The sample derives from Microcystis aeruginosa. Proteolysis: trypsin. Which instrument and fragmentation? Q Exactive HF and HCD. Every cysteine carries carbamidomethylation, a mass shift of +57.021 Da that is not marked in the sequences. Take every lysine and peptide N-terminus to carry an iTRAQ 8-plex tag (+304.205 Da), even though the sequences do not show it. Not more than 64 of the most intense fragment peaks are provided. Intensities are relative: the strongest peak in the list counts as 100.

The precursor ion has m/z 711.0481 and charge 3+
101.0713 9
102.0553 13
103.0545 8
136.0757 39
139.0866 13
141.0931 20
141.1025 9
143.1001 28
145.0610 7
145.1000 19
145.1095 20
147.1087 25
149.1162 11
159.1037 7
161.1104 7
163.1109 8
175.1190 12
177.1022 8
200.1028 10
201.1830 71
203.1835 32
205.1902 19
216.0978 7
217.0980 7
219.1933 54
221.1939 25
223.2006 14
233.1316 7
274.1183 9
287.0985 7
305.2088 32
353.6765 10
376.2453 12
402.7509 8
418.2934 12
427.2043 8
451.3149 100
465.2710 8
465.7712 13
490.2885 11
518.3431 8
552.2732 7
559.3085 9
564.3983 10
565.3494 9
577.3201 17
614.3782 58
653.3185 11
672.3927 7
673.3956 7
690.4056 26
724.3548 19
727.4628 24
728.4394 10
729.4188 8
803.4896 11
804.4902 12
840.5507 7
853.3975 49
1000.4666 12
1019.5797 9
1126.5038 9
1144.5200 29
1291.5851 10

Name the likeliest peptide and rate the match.
SCTAEFSGFLLYK
P(correct): 0.99
Could also be: n/a

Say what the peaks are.
451.3149 [y1], 614.3782 [y2], 727.4628 [y3], 840.5507 [y4], 552.2732 [b2], 653.3185 [b3], 724.3548 [b4], 853.3975 [b5], 1000.4666 [b6], 1144.5200 [b8], 1291.5851 [b9], 1126.5038 [b8-H2O], 102.0553 [imm(E)], 136.0757 [imm(Y)], 305.2088 [intact tag]